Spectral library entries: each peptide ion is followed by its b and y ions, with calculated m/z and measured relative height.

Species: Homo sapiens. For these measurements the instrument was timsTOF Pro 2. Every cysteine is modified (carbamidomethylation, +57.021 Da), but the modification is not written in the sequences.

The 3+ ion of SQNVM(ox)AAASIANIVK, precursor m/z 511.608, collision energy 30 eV
657.429 [100%] y6 / 429.209 [91%] b4 / 744.461 [69%] y7 / 647.282 [61%] b6 / 815.499 [61%] y8 / 216.098 [51%] b2
576.245 [46%] b5 / 544.345 [45%] y5 / 330.141 [44%] b3 / 886.536 [44%] y9 / 473.308 [39%] y4 / 789.356 [37%] b8
876.388 [21%] b9 / 718.319 [19%] b7

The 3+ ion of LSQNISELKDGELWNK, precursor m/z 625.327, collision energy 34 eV
659.836 [100%] y11²⁺ / 431.209 [77%] y7²⁺ / 261.156 [61%] y2 / 551.798 [54%] y9²⁺ / 329.182 [52%] b3 / 837.428 [50%] y14²⁺
880.944 [50%] y15²⁺ / 443.225 [44%] b4 / 772.384 [43%] b7 / 716.378 [42%] y12²⁺ / 773.399 [42%] y13²⁺ / 616.320 [41%] y10²⁺
560.319 [40%] y4 / 1102.589 [37%] y9 / 989.505 [37%] y8 / 861.410 [36%] y7 / 657.830 [33%] b12²⁺ / 746.383 [33%] y6
447.235 [32%] y3 / 556.309 [19%] b5 / 1314.654 [16%] b12 / 864.434 [14%] b15²⁺

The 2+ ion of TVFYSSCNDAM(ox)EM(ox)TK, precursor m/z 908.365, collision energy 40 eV
348.192 [100%] b3 / 671.274 [95%] y5 / 248.160 [88%] y2 / 511.255 [85%] b4 / 971.381 [82%] y8 / 845.350 [80%] b7
598.287 [75%] b5 / 395.196 [69%] y3 / 857.338 [68%] y7 / 1468.539 [59%] y12 / 524.238 [57%] y4 / 1218.443 [56%] y10
1305.476 [51%] y11 / 742.311 [34%] y6

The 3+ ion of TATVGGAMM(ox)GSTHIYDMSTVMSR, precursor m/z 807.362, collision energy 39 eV
593.308 [100%] y5 / 430.230 [91%] b5 / 1073.973 [85%] y20²⁺ / 967.417 [81%] y17²⁺ / 1014.447 [75%] b20²⁺ / 1024.439 [69%] y19²⁺
297.157 [69%] y5²⁺ / 914.389 [68%] b18²⁺ / 995.928 [68%] y18²⁺ / 373.208 [64%] b4 / 558.288 [58%] b7 / 274.140 [57%] b3
764.350 [56%] y13²⁺ / 811.380 [52%] y7 / 866.379 [52%] y15²⁺ / 926.407 [50%] y8 / 680.340 [48%] y6 / 1202.554 [42%] y10
931.899 [33%] y16²⁺ / 1089.470 [27%] y9 / 666.308 [25%] b14²⁺ / 1124.497 [22%] y21²⁺